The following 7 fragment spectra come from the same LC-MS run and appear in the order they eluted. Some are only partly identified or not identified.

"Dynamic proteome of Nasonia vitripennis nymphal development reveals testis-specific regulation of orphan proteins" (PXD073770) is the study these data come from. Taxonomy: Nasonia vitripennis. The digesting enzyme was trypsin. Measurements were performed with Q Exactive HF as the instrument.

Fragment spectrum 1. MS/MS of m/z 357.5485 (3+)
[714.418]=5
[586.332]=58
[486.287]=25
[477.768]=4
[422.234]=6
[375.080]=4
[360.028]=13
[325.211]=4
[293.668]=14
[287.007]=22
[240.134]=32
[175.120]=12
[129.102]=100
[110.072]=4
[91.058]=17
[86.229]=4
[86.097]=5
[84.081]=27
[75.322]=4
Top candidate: VKEKPNSIR (confidence 95%)
Protein match: diphosphoinositol-polyphosphate diphosphatase (100115583, A0A7M7HB94) | Order taken from the database: P5-I8
Fragment ions:
[714.418]=5 "y6"
[586.332]=58 "y5"
[486.287]=25 "y8^2"
[477.768]=4 "y8-NH3^2"
[422.234]=6 "y7^2"
[375.080]=4 "none"
[360.028]=13 "none"
[325.211]=4 "none"
[293.668]=14 "y5^2"
[287.007]=22 "none"
[240.134]=32 "none"
[175.120]=12 "y1"
[129.102]=100 "none"
[110.072]=4 "none"
[91.058]=17 "none"
[86.229]=4 "none"
[86.097]=5 "L/I immonium"
[84.081]=27 "K-NH3 immonium"
[75.322]=4 "none"

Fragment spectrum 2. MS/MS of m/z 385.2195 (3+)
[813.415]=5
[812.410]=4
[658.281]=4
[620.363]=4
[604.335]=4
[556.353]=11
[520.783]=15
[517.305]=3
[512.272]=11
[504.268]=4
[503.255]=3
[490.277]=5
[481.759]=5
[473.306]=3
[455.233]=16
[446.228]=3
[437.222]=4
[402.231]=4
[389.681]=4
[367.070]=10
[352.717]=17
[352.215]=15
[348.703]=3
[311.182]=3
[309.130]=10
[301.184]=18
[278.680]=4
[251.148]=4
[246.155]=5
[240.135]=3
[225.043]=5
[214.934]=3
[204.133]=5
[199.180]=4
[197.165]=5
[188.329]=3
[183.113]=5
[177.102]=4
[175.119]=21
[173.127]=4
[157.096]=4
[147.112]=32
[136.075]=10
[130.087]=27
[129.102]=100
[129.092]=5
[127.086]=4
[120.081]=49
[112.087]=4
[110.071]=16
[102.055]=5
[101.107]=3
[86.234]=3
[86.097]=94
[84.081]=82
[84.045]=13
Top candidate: not identified

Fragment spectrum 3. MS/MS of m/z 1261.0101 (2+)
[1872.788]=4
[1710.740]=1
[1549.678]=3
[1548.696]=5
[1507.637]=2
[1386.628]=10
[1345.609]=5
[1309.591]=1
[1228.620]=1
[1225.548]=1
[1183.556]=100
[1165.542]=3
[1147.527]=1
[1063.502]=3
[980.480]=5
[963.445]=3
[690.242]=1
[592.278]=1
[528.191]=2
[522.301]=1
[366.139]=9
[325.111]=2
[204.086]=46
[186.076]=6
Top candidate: unassigned

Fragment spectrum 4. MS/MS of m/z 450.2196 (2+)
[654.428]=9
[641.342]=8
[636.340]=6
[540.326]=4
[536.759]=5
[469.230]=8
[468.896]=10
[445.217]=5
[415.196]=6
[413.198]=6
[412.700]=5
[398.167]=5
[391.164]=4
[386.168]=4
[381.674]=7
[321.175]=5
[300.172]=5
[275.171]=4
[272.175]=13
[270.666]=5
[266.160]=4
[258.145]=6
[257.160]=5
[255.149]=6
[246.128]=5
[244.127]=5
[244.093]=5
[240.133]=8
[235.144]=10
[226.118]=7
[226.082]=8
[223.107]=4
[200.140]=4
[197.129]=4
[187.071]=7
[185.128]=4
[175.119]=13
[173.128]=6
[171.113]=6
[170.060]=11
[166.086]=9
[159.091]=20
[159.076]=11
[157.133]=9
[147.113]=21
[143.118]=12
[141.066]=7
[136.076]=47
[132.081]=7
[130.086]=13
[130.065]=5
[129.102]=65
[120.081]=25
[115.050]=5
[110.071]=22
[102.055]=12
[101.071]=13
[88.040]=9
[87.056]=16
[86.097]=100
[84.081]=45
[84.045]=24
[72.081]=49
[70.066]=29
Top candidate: KDM(ox)FSQK (confidence 80%)
Fragment ions:
[654.428]=9 "none"
[641.342]=8 "none"
[636.340]=6 "none"
[540.326]=4 "none"
[536.759]=5 "none"
[469.230]=8 "none"
[468.896]=10 "none"
[445.217]=5 "none"
[415.196]=6 "none"
[413.198]=6 "none"
[412.700]=5 "none"
[398.167]=5 "none"
[391.164]=4 "b3"
[386.168]=4 "y6^2"
[381.674]=7 "none"
[321.175]=5 "none"
[300.172]=5 "none"
[275.171]=4 "y2"
[272.175]=13 "none"
[270.666]=5 "none"
[266.160]=4 "none"
[258.145]=6 "y2-NH3"
[257.160]=5 "y2-H2O"
[255.149]=6 "none"
[246.128]=5 "none"
[244.127]=5 "b2"
[244.093]=5 "none"
[240.133]=8 "none"
[235.144]=10 "none"
[226.118]=7 "b2-H2O"
[226.082]=8 "none"
[223.107]=4 "none"
[200.140]=4 "none"
[197.129]=4 "none"
[187.071]=7 "none"
[185.128]=4 "none"
[175.119]=13 "none"
[173.128]=6 "none"
[171.113]=6 "none"
[170.060]=11 "none"
[166.086]=9 "none"
[159.091]=20 "none"
[159.076]=11 "none"
[157.133]=9 "none"
[147.113]=21 "y1"
[143.118]=12 "none"
[141.066]=7 "none"
[136.076]=47 "none"
[132.081]=7 "none"
[130.086]=13 "y1-NH3"
[130.065]=5 "none"
[129.102]=65 "y1-H2O"
[120.081]=25 "F immonium"
[115.050]=5 "none"
[110.071]=22 "none"
[102.055]=12 "none"
[101.071]=13 "Q immonium"
[88.040]=9 "D immonium"
[87.056]=16 "none"
[86.097]=100 "none"
[84.081]=45 "K-NH3 immonium"
[84.045]=24 "Q-NH3 immonium"
[72.081]=49 "none"
[70.066]=29 "none"

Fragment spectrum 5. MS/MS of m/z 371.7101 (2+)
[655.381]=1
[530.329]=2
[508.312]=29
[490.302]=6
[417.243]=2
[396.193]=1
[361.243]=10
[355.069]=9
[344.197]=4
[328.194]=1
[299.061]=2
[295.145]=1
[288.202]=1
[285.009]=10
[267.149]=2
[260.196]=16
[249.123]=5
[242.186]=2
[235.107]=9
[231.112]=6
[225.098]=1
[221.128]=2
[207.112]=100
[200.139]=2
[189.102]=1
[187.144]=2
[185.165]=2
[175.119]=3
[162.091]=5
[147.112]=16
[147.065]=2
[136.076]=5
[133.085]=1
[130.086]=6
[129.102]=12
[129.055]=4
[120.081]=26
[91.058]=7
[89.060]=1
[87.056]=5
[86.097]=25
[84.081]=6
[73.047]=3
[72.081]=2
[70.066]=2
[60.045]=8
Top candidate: unidentified

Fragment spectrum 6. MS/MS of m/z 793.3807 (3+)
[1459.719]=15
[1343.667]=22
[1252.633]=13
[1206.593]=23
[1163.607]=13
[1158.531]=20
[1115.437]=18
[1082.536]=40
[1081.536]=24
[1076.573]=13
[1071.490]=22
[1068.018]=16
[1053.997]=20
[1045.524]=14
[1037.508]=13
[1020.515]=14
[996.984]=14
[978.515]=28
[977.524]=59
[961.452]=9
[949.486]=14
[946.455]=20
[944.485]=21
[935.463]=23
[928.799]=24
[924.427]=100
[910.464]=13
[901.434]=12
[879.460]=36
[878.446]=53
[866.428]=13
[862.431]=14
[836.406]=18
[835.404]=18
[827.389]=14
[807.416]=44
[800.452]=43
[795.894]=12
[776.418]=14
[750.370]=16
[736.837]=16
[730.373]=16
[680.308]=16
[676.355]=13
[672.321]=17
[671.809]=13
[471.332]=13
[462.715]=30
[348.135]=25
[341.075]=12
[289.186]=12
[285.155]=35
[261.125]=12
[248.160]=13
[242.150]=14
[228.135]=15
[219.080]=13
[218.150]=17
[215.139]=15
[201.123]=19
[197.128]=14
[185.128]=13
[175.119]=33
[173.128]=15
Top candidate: TGINTC(cam)GAFIHGLEDEFLEVR (confidence 70%)
Fragment ions:
[1459.719]=15 "none"
[1343.667]=22 "y11"
[1252.633]=13 "none"
[1206.593]=23 "y10"
[1163.607]=13 "none"
[1158.531]=20 "none"
[1115.437]=18 "none"
[1082.536]=40 "none"
[1081.536]=24 "none"
[1076.573]=13 "none"
[1071.490]=22 "none"
[1068.018]=16 "none"
[1053.997]=20 "y18^2"
[1045.524]=14 "none"
[1037.508]=13 "none"
[1020.515]=14 "none"
[996.984]=14 "y17^2"
[978.515]=28 "none"
[977.524]=59 "none"
[961.452]=9 "none"
[949.486]=14 "none"
[946.455]=20 "y16^2"
[944.485]=21 "none"
[935.463]=23 "none"
[928.799]=24 "none"
[924.427]=100 "none"
[910.464]=13 "none"
[901.434]=12 "none"
[879.460]=36 "none"
[878.446]=53 "none"
[866.428]=13 "y15^2"
[862.431]=14 "none"
[836.406]=18 "none"
[835.404]=18 "none"
[827.389]=14 "none"
[807.416]=44 "none"
[800.452]=43 "none"
[795.894]=12 "none"
[776.418]=14 "none"
[750.370]=16 "none"
[736.837]=16 "none"
[730.373]=16 "none"
[680.308]=16 "none"
[676.355]=13 "none"
[672.321]=17 "y11^2"
[671.809]=13 "none"
[471.332]=13 "none"
[462.715]=30 "none"
[348.135]=25 "none"
[341.075]=12 "none"
[289.186]=12 "none"
[285.155]=35 "none"
[261.125]=12 "none"
[248.160]=13 "none"
[242.150]=14 "none"
[228.135]=15 "none"
[219.080]=13 "none"
[218.150]=17 "none"
[215.139]=15 "none"
[201.123]=19 "none"
[197.128]=14 "none"
[185.128]=13 "none"
[175.119]=33 "y1"
[173.128]=15 "none"

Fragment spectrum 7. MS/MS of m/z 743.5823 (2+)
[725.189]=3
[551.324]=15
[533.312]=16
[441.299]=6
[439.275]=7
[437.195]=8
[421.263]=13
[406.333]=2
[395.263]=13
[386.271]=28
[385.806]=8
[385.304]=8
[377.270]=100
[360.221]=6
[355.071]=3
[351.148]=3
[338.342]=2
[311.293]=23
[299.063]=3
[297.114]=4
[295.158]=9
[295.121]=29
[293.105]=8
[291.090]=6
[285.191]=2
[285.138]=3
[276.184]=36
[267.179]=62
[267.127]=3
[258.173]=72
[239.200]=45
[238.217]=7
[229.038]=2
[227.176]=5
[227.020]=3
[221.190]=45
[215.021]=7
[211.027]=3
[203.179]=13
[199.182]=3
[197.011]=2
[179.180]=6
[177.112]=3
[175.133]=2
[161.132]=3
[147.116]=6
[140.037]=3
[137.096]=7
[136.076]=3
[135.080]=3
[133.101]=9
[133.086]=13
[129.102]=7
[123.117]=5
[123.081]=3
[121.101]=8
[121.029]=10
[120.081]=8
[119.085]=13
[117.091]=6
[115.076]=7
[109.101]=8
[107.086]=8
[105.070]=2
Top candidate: not identified